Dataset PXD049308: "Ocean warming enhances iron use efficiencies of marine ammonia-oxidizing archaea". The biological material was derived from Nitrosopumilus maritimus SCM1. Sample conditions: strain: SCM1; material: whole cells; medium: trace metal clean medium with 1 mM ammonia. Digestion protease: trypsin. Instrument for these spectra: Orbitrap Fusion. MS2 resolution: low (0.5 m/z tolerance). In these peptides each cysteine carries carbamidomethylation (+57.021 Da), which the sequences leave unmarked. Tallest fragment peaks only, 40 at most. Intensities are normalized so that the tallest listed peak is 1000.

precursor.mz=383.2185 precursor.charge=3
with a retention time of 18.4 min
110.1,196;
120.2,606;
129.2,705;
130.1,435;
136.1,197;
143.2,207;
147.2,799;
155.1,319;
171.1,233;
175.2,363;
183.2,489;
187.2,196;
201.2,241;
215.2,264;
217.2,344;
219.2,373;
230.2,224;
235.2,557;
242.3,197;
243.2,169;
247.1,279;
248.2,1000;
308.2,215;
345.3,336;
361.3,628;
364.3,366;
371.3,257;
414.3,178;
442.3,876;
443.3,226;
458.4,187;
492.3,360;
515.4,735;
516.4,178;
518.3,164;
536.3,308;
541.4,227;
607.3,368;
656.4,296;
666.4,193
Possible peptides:
#1 KLEAVDMITK	secure, 99%
Mass error: +1.6 ppm
Share of listed intensity explained: 39%
Precursor neutral mass: 1146.634 Da
Residues the ladder does not order: K1-L2
Peak assignments:
ion	m/z
y2	248.2
b4	442.3
y1	147.2
y3	361.3
y5	607.3
y4	492.3
b6	656.4
b3	371.3
b5	541.4
b4 iso1	443.3
y2-H2O	230.2
b2	242.3
a4	414.3